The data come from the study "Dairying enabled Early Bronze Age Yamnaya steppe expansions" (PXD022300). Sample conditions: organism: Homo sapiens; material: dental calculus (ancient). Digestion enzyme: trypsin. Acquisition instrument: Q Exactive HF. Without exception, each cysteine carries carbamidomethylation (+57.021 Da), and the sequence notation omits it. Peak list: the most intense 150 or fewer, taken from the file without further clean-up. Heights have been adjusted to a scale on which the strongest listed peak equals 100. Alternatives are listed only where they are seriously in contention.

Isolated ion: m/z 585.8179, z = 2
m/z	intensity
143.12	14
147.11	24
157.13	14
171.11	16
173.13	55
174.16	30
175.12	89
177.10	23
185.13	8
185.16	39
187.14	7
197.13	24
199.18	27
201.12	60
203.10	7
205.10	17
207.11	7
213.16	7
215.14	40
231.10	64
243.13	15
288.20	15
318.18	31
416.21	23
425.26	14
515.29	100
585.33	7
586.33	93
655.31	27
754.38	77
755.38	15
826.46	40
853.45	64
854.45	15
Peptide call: GFIVVDDHLR (confidence 99%)
Chemical formula: C53H83N15O15
Calculated monoisotopic mass: 1169.6193 Da
Precursor mass error: +1.7 ppm
Matched intensity: 35%
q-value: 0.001
Measured neutral mass: 1169.621 Da
Fragment annotation:
175.12,y(1)
177.10,a(2)
205.10,b(2)
288.20,y(2)
318.18,b(3)
425.26,y(3)
655.31,y(5)
754.38,y(6)
755.38,y(6) M+1
853.45,y(7)
854.45,y(7) M+1